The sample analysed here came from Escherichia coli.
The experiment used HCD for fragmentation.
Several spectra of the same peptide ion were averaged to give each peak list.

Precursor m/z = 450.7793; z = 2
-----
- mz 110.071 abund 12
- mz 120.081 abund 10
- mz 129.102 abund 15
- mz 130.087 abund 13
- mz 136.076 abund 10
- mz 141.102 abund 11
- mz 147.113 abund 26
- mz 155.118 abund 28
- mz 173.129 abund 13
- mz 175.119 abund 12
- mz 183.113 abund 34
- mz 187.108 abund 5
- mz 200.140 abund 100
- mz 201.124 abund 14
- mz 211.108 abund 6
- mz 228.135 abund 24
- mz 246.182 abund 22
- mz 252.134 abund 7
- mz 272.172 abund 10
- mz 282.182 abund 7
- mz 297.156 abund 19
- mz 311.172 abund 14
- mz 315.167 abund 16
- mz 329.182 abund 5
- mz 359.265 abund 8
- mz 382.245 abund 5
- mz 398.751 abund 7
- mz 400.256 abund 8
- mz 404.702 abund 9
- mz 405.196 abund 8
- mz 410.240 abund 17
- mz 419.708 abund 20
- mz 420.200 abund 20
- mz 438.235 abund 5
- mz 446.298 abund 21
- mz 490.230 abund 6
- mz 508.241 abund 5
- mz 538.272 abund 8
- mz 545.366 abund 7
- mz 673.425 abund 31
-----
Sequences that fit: {"NLGAVSLVK": 0.99}
Mods: none
Calculated mass: 899.5440 Da
Backbone bonds with an ion: 6 of 8
Source protein: Flagellin (fliC, P04949)
Residues: 298-306
Residues the ladder does not order: N1-L2, G3-A4
Matched peaks: 147.113 (y1+), 246.182 (y2+), 359.265 (y3+), 446.298 (y4+), 545.366 (y5+), 673.425 (y7+), 228.135 (b2+), 129.102 (y1-H2O+), 130.087 (y1-NH3+), 211.108 (b2-NH3+), 438.235 (b5-NH3+), 200.140 (a2+), 173.129 (int SL-CO), 183.113 (int SL-H2O), 187.108 (int VS), 201.124 (int SL), 315.167 (int GAVS)